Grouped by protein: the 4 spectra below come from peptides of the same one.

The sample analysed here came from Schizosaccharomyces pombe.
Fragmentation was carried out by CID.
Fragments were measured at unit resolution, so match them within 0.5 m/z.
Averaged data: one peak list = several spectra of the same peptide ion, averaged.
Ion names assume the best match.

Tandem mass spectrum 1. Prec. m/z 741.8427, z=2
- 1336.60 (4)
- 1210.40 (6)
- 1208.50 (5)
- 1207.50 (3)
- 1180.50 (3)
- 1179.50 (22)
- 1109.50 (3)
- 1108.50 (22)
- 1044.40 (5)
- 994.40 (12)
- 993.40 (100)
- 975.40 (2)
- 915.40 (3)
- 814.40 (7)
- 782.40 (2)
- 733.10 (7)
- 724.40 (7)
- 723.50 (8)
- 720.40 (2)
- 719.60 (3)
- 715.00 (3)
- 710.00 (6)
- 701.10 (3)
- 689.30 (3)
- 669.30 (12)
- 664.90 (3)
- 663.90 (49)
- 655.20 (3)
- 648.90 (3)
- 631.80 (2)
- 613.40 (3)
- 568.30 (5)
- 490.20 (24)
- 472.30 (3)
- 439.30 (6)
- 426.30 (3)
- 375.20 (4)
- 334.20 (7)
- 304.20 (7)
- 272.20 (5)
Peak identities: 439.30 (y3 +YEK) | 568.30 (y4 +E) | 669.30 (y5 +T) | 782.40 (y6 +L) | 993.40 (y8 +PN) | 1108.50 (y9 +D) | 1179.50 (y10 +A) | 663.90 (y11(2+) +M[Oxidation]) | 304.20 (b3 +GVM[Oxidation]) | 375.20 (b4 +A) | 490.20 (b5 +D) | 814.40 (b8 +PNL) | 915.40 (b9 +T) | 1044.40 (b10 +E) | 1207.50 (b11 +Y) | 1336.60 (b12 +E) | 975.40 (y8-18) | 472.30 (b5-18) | 994.40 (y8+i) | 1109.50 (y9+i) | 1180.50 (y10+i)
Peptide: GVM[Oxidation]ADPNLTEYEK
Certainty: 99%

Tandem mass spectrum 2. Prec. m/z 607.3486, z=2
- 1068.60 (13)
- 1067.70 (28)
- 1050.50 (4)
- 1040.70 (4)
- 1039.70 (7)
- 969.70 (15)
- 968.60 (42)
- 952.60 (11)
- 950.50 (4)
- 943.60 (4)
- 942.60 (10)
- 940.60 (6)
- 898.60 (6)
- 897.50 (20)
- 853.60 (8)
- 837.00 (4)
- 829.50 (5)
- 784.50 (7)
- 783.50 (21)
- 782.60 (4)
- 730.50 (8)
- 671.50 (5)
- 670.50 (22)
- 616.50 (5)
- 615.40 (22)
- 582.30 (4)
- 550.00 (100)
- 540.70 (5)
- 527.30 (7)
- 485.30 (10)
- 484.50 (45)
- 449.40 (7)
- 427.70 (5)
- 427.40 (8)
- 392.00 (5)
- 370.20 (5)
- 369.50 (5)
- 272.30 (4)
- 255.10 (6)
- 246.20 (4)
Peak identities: 246.20 (y2 +VK) | 615.40 (y6) | 730.50 (y7 +D) | 829.50 (y8 +V) | 942.60 (y9 +I) | 550.00 (y10(2+) +R) | 272.30 (b2 +DR) | 484.50 (b4 +IV) | 670.50 (b6 +DA) | 783.50 (b7 +L) | 897.50 (b8 +N) | 968.60 (b9 +A) | 1067.70 (b10 +V) | 527.30 (y5-17) | 255.10 (b2-17) | 582.30 (b5-17) | 950.50 (b9-18) | 940.60 (a9) | 1039.70 (a10) | 616.50 (y6+i) | 671.50 (b6+i) | 784.50 (b7+i) | 898.60 (b8+i) | 943.60 (y9+i) | 969.70 (b9+i) | 1068.60 (b10+i)
Peptide: DRIVDALNAVK
Certainty: 99%

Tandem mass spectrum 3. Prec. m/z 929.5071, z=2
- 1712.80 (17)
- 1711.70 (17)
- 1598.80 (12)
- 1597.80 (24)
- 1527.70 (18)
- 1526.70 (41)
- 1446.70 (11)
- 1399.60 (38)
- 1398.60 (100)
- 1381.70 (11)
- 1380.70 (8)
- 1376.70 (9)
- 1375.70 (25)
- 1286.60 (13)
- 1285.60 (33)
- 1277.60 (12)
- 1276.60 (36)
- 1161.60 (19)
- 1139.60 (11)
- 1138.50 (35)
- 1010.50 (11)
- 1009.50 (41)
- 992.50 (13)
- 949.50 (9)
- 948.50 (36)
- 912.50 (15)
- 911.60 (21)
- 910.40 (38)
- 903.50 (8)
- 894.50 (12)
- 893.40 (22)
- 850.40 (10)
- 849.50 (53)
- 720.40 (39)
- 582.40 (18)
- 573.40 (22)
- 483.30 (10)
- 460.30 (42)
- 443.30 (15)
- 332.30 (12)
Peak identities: 332.30 (y3 +ANK) | 460.30 (y4 +Q) | 573.40 (y5 +L) | 720.40 (y6 +F) | 849.50 (y7 +E) | 948.50 (y8 +V) | 1161.60 (y10 +NV) | 1276.60 (y11 +D) | 1375.70 (y12 +V) | 1446.70 (y13 +A) | 483.30 (b5) | 582.40 (b6 +V) | 910.40 (b9 +DNV) | 1009.50 (b10 +V) | 1138.50 (b11 +E) | 1285.60 (b12 +F) | 1398.60 (b13 +L) | 1526.70 (b14 +Q) | 1597.80 (b15 +A) | 893.40 (b9-17) | 992.50 (b10-17) | 1380.70 (b13-18) | 1381.70 (b13-17) | 850.40 (y7+i) | 894.50 (b9-17+i) | 911.60 (b9+i) | 949.50 (y8+i) | 1010.50 (b10+i) | 1139.60 (b11+i) | 1277.60 (y11+i) | 1286.60 (b12+i) | 1376.70 (y12+i) | 1399.60 (b13+i) | 1527.70 (b14+i) | 1598.80 (b15+i)
Peptide: GIQLAVDNVVEFLQANK
Certainty: 99%

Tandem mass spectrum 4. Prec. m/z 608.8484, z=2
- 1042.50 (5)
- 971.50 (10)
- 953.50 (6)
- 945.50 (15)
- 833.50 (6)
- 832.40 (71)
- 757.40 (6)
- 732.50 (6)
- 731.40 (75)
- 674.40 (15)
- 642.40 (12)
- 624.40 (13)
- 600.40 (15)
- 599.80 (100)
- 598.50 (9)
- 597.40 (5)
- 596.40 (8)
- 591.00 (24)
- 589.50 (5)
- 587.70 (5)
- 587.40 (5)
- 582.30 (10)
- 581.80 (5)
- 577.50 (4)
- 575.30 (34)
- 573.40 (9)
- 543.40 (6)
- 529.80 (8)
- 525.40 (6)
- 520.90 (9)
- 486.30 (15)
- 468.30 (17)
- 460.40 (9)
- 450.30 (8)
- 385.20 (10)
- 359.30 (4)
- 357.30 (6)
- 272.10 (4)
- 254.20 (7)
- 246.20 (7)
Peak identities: 246.20 (y2 +AR) | 359.30 (y3 +L) | 460.40 (y4 +T) | 575.30 (y5 +D) | 674.40 (y6 +V) | 731.40 (y7 +G) | 832.40 (y8 +T) | 945.50 (y9 +L) | 529.80 (y10(2+) +L) | 573.40 (y11(2+) +S) | 272.10 (b3 +ASL) | 385.20 (b4 +L) | 486.30 (b5 +T) | 543.40 (b6 +G) | 642.40 (b7 +V) | 757.40 (b8 +D) | 971.50 (b10 +TL) | 1042.50 (b11 +A) | 520.90 (y10-18(2+)) | 254.20 (b3-18) | 468.30 (b5-18) | 525.40 (b6-18) | 624.40 (b7-18) | 953.50 (b10-18) | 599.80 (p-18(2+)) | 732.50 (y7+i) | 833.50 (y8+i)
Peptide: ASLLTGVDTLAR
Certainty: 99%

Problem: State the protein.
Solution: Heat shock protein 60, mitochondrial (hsp60, Q09864).

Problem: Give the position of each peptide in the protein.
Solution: ASLLTGVDTLAR (45-56), GIQLAVDNVVEFLQANK (150-166), GVMADPNLTEYEK (382-394), DRIVDALNAVK (426-436).

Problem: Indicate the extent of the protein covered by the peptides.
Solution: The sequence coverage is 53 of 582 residues, equal to 9%.